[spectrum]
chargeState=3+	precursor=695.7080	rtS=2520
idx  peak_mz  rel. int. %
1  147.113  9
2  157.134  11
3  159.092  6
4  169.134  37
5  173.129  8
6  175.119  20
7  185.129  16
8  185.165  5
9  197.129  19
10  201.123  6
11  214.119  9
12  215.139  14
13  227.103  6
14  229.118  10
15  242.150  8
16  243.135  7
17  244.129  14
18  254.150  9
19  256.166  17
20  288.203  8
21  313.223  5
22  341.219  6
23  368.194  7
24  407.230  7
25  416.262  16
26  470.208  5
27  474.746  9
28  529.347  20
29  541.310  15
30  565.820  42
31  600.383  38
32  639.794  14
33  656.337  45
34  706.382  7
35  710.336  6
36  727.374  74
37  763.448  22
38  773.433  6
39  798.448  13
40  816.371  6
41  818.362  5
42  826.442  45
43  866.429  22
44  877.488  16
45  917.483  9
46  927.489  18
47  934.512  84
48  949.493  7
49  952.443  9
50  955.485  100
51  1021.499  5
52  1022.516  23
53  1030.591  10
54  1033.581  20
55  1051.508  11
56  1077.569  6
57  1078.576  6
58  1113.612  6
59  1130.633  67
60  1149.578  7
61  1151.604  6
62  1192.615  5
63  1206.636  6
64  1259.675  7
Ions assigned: 955.485 [b9]; 934.512 [y8]; 727.374 [b7]; 1130.633 [y10]; 656.337 [b6]; 826.442 [b8]; 565.820 [y10^2]; 600.383 [y5]; 169.134 [int. PV-28]; 763.448 [y6]; 175.119 [y1]; 1033.581 [y9]; 529.347 [y4]; 197.129 [int. PV]; 927.489 [a9]; 256.166 [int. VGV]; 416.262 [y3]; 185.129 [int. AI]; 877.488 [y7]; 541.310 [b5]; 798.448 [a8]; 157.134 [int. AI-28]; 229.118 [int. EV]; 917.483 [y8-17]; 254.150 [int. PVG]; 288.203 [y2]; 242.150 [int. IQ]; 1259.675 [y11]; 706.382 [y13-18^2]; 368.194 [b3-17]; 1113.612 [y10-17]; 227.103 [int. EP]; 1151.604 [b11]; 201.123 [int. EV-28]
Best candidate: REVGVN(+0.98)AVEPVGNYAIQIR (prob. 99%)
Chemical formula: C91H149N27O29; Theoretical neutral mass: 2084.1015 Da; Precursor mass error: +0.3 ppm; Share of listed intensity explained: 77%; Bonds covered: 14 of 18; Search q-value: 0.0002; Source protein: DUF971 domain-containing protein (H16_A0444, Q0KEH7); Position in protein: 64-82; Species: Cupriavidus necator

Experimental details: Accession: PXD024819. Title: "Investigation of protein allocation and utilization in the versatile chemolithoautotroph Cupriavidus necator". The sample comes from Cupriavidus necator H16. Sample details: strain: H16 (DSM 428); genome: GCA_000009285.2; material: whole cells; setting: chemostat steady state; medium: minimal medium, ammonium limitation (fructose carbon source); dilution rate: 0.25 per hour. Digestion of the proteins employed trypsin. Fragment spectra were generated by HCD and measured on Q Exactive HF.